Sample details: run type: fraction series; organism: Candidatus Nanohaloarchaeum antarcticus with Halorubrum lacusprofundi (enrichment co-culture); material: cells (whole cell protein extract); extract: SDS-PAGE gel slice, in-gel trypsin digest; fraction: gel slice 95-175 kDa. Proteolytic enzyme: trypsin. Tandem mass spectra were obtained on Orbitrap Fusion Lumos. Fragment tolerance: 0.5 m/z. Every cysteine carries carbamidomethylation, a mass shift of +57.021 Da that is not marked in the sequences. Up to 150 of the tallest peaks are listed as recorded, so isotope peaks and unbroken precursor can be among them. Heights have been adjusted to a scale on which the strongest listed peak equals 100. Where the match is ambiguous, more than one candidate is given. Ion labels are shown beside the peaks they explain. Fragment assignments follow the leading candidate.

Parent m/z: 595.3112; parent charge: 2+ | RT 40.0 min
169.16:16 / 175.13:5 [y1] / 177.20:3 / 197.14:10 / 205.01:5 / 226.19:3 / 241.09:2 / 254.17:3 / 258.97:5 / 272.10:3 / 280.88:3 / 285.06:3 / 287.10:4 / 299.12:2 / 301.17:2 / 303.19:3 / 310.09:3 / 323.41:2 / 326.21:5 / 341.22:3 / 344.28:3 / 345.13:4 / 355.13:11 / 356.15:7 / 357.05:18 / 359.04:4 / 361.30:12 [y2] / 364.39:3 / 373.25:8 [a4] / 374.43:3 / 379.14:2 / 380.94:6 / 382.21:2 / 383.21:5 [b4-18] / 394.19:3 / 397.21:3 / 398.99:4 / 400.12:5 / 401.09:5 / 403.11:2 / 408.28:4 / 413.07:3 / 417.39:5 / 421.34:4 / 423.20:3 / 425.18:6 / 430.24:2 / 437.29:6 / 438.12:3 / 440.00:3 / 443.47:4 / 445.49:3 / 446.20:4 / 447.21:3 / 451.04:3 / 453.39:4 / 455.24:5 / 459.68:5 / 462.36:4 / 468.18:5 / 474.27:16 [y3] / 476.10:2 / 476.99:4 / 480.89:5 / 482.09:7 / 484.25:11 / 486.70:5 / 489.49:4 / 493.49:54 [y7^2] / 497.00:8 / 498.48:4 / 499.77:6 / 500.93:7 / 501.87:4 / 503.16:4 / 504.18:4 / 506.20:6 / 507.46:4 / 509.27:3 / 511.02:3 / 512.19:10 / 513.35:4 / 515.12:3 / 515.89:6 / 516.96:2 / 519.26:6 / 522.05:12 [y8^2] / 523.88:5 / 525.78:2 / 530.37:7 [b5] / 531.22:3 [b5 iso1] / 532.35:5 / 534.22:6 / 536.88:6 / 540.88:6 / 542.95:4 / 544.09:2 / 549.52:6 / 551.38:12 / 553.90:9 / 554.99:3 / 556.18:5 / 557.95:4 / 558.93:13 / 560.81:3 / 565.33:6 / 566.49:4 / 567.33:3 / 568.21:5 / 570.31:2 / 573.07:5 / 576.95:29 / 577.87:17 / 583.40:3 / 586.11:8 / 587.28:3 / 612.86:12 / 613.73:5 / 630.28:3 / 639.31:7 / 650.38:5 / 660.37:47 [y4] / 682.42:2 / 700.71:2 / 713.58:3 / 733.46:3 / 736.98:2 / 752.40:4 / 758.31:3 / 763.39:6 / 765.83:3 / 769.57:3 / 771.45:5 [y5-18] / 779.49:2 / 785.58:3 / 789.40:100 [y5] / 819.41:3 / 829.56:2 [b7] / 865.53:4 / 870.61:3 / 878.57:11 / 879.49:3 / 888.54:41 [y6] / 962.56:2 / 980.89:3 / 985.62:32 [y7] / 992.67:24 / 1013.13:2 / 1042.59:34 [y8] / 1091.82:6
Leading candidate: FGPVEWIWR
Assignment confidence: confident, 99%
Modified residues: none
Error: -0.1 ppm
Share of listed intensity explained: 36%
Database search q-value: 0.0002
Order not shown by the fragments: none